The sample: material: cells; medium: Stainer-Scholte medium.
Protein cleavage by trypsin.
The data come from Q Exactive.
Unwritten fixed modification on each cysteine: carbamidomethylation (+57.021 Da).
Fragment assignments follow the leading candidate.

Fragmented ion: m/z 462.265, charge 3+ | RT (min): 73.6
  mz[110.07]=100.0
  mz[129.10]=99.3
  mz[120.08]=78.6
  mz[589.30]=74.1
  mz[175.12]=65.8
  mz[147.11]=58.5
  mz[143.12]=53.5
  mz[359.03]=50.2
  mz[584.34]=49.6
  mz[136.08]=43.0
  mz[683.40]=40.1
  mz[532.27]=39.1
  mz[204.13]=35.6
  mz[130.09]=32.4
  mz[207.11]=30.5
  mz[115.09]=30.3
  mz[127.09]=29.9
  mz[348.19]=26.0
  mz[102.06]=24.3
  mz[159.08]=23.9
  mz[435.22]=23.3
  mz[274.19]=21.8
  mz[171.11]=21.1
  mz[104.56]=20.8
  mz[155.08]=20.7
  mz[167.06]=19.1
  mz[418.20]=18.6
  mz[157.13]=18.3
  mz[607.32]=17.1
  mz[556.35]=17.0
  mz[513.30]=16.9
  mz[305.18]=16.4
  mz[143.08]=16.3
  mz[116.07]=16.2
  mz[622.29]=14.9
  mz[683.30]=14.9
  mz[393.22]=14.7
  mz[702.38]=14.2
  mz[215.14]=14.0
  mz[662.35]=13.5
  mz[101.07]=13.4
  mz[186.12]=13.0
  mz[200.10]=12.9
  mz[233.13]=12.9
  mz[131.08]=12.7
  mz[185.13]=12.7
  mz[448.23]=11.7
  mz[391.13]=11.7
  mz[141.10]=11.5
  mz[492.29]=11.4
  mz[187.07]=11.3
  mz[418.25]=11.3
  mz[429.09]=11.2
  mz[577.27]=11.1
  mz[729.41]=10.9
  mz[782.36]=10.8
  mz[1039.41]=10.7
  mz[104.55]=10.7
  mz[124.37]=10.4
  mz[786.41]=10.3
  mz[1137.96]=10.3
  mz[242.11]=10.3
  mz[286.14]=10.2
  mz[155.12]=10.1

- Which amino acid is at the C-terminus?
  K, that is, lysine.

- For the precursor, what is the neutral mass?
  1383.773 Da, the result of (m/z minus 1.00728) times 3.

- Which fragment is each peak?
  147.11: y(1), 204.13: y(2), 348.19: y(4), 435.22: y(5), 532.27: y(6), 589.30: y(7), 702.38: y(8), 186.12: b(2), 584.34: b(6), 129.10: y(1)-H2O, 130.09: y(1)-NH3, 556.35: a(6), 242.11: int. GPS, 286.14: int. GEV, 102.06: Imm-E

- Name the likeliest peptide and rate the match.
  KGEVVAVIGPSGSGK
Assignment confidence: confident

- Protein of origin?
  ABC transporter, ATP-binding protein (L490_2607, A0ABR4RF39), residues 26 to 40.